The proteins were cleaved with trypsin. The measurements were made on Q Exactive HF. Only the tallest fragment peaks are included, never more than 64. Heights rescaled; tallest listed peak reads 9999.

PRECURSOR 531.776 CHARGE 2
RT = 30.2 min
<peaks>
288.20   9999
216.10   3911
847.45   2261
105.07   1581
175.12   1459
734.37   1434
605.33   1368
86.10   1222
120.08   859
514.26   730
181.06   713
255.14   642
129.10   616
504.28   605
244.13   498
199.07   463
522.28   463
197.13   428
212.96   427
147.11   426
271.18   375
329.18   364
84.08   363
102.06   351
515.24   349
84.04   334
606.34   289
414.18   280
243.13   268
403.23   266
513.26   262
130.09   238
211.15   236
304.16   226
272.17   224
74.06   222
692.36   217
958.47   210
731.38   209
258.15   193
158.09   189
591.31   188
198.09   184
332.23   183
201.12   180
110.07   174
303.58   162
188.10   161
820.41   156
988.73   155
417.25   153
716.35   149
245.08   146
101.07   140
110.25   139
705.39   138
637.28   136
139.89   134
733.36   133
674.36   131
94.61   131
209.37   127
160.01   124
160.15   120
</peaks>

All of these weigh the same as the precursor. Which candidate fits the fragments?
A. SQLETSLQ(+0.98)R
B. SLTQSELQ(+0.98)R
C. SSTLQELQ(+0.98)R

A: SQLETSLQ(+0.98)R. Matched b and y ions stand at 9 for A, 4 for B and 4 for C.

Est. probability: 99%
Labelled peaks:
- y1, 175.12
- y2, 304.16
- y3, 417.25
- y4, 504.28
- y5, 605.33
- y6, 734.37
- y7, 847.45
- b2, 216.10
- b3, 329.18
- y1-NH3, 158.09
- y4-NH3^2+, 244.13
- y6-H2O, 716.35
- b2-H2O, 198.09
- b2-NH3, 199.07
- a2, 188.10
- imm T, 74.06
- imm E-H2O, 84.04
- imm L/I, 86.10
- imm Q, 101.07
- imm E, 102.06